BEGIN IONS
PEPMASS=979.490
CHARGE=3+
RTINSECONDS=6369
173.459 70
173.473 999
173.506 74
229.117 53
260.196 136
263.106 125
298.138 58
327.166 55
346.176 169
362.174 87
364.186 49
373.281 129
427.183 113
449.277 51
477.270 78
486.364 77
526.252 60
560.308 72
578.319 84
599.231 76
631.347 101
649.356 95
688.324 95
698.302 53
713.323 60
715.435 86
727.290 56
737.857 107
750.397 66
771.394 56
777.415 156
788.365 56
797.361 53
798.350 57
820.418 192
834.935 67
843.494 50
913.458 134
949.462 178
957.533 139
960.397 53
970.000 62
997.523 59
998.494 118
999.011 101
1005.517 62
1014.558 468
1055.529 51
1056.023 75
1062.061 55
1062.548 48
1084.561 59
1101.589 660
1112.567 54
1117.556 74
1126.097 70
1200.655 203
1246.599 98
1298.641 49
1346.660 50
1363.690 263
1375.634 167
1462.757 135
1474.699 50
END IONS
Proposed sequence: unassigned
Precursor neutral mass: 2935.448 Da

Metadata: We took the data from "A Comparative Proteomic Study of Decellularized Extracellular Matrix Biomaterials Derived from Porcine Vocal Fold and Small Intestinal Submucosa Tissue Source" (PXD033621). The analysed material came from Sus scrofa. Recorded for this sample: material: small intestinal submucosa; treatment: decellularized (commercial). Digested with trypsin. Instrument = Orbitrap Fusion.